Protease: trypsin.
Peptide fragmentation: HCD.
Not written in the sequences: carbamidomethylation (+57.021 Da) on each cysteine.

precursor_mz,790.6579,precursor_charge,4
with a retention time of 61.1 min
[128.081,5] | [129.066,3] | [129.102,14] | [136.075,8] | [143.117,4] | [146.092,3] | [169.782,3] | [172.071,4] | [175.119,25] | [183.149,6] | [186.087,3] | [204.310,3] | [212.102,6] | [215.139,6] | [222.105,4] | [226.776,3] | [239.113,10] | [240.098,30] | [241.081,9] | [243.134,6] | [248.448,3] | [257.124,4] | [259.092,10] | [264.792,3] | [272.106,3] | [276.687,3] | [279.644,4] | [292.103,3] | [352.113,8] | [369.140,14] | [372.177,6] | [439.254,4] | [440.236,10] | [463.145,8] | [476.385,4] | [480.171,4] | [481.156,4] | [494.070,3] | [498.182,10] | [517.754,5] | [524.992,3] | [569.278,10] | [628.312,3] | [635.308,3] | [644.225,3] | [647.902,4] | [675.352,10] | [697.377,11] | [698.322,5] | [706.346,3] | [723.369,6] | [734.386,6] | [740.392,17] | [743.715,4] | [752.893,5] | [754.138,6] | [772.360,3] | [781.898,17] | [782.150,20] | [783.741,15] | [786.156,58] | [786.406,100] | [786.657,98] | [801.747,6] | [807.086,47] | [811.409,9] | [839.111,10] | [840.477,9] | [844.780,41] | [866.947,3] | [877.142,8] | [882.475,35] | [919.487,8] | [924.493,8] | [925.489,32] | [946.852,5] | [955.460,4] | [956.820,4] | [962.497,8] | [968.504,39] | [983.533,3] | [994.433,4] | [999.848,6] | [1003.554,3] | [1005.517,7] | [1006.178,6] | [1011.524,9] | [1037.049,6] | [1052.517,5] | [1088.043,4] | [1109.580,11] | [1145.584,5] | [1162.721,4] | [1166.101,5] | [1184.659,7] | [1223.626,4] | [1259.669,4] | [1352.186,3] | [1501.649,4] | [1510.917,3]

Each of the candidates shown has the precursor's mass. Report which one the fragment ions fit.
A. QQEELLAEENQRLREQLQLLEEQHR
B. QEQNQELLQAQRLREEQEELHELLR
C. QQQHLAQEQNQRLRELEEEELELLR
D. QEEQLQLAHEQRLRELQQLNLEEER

The answer is A, QQEELLAEENQRLREQLQLLEEQHR. How many b and y ions match? 15 for A, 3 for B, 3 for C and 3 for D.

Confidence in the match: 99%
Fragment ions: 786.406 = parent-NH3(4+), 786.657 = parent-NH3(4+) isotope, 786.156 = parent-H2O(4+), 807.086 = y(19)(3+), 844.780 = y(20)(3+), 968.504 = y(23)(3+), 882.475 = y(21)(3+), 925.489 = y(22)(3+), 240.098 = b(2)-NH3, 175.119 = y(1), 740.392 = y(17)(3+), 783.741 = b(19)(3+), 369.140 = b(3)-NH3, 697.377 = y(16)(3+), 498.182 = b(4)-NH3, 239.113 = b(2)-H2O, 440.236 = y(3), 259.092 = internal-EE, 569.278 = y(4), 241.081 = internal-EE-H2O, 811.409 = y(6), 924.493 = y(7), 243.134 = internal-EL, 1037.049 = y(16)-NH3(2+), 372.177 = internal-EEL, 215.139 = internal-EL-CO, 723.369 = b(6)-H2O, 1166.101 = b(19)-H2O(2+), 698.322 = y(5), 257.124 = b(2), 1352.186 = b(22)-NH3(2+)